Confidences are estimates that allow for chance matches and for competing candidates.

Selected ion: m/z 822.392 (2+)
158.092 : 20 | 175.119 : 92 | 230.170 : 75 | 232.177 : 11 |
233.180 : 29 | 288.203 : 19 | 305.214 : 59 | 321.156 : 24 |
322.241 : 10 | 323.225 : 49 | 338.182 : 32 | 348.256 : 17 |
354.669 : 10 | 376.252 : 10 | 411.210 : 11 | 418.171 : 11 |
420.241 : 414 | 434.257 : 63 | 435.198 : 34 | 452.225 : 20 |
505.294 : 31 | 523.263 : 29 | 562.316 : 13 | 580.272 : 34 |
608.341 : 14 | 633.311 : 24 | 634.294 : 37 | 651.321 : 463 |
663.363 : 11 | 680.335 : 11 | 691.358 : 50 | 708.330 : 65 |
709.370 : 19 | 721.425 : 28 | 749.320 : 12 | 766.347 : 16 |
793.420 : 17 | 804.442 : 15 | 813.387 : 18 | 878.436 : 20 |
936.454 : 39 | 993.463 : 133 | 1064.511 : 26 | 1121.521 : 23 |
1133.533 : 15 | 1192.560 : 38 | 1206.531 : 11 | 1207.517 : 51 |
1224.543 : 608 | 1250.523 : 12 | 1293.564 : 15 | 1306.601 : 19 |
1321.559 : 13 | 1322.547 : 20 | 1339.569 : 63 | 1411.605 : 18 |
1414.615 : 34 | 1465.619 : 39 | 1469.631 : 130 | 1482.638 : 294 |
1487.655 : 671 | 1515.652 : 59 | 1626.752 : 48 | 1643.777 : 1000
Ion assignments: 175.119 = y1+; 338.182 = y2+; 452.225 = y3+; 523.263 = y4+; 651.321 = y5+; 766.347 = y6+; 936.454 = y8+; 1064.511 = y9+; 1224.543 = y10+; 420.241 = b1+; 580.272 = b2+; 708.330 = b3+; 878.436 = b5+; 993.463 = b6+; 1121.521 = b7+; 1192.560 = b8+; 1306.601 = b9+; 158.092 = y1-NH3+; 321.156 = y2-NH3+; 435.198 = y3-NH3+; 634.294 = y5-NH3+; 749.320 = y6-NH3+; 1206.531 = y10-H2O+; 1207.517 = y10-NH3+; 680.335 = a3+; 813.387 = precursor-H2O++; 1643.777 = precursor+; 305.214 = cleaved tag
ID: (+304.21)-N(+0.98)C(+57.02)QLGDQANYR (confidence 99%)
Modified residues: a TMTpro tag on the N-terminus, deamidation on N1 and carbamidomethylation on C2; Theoretical neutral mass: 1642.7694 Da; Intensity explained: 63%; Backbone bonds with an ion: 9 of 10; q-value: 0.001

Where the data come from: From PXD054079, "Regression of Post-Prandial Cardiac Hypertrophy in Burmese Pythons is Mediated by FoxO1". The sample comes from Python bivittatus. Conditions of this sample: material: heart ventricle tissue; mixed: pooled feeding timepoints (TMT multiplex). The protein sample was treated with trypsin for digestion. Instrument for these spectra: Q Exactive HF-X. Fragments with a clear isotope pattern were recalculated as singly charged ions.